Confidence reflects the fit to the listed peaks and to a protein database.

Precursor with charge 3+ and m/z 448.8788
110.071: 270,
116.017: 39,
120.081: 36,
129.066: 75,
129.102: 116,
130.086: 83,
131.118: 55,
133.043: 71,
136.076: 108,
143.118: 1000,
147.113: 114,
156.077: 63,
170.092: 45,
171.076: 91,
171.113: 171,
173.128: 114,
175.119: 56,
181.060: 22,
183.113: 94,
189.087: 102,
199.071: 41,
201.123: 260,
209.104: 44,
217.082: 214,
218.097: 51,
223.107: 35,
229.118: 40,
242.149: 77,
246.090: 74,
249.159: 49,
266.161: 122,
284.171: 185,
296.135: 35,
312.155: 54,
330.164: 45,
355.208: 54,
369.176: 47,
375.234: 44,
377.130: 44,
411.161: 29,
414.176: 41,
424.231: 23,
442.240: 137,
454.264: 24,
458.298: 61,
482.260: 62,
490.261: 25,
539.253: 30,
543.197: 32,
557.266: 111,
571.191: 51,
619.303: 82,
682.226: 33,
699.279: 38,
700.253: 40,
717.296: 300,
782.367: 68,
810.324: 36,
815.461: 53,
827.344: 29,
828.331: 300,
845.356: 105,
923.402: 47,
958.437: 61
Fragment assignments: y1 147.113 | y2 284.171 | y3 355.208 | y4 442.240 | y5 557.266 | y6 717.296 | y7 845.356 | y8 958.437 | b2 171.113 | y1-H2O 129.102 | y1-NH3 130.086 | y2-H2O 266.161 | y4-H2O 424.231 | y5-H2O 539.253 | y7-H2O 827.344 | y7-NH3 828.331 | y7-H2O^2+ 414.176 | b4-H2O 369.176 | b5-H2O 482.260 | a2 143.118 | int(TD-CO) 189.087 | int(TD-H2O) 199.071 | int(DL-CO) 201.123 | int(AH) 209.104 | int(TD) 217.082 | int(DL) 229.118 | int(LQ) 242.149 | int(SAH) 296.135 | int(LTD-H2O) 312.155 | int(LTD) 330.164 | int(DSAH) 411.161 | H immonium 110.071 | C(cam) immonium 133.043
Match: GLTDLQC(cam)DSAHK - high
Elemental formula: C54H89N17O21S
Calculated mass: 1343.6140 Da
Precursor error: +0.5 ppm
Explained intensity: 72%
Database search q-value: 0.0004
Measured neutral mass: 1343.615 Da

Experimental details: The study covers Spodoptera frugiperda and Trichoplusia ni. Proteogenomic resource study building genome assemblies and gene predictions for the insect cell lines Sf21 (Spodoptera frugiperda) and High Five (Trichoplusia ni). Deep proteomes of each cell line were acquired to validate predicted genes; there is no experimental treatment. Sample details: strain: Sf21; material: cells; extract: tryptic peptides, high pH reversed-phase prefractionated; method: MaxQuant Andromeda peak list, HCD FTMS. The digesting enzyme was trypsin. Fragment peaks have been charge-reduced to 1+ wherever their charge could be determined.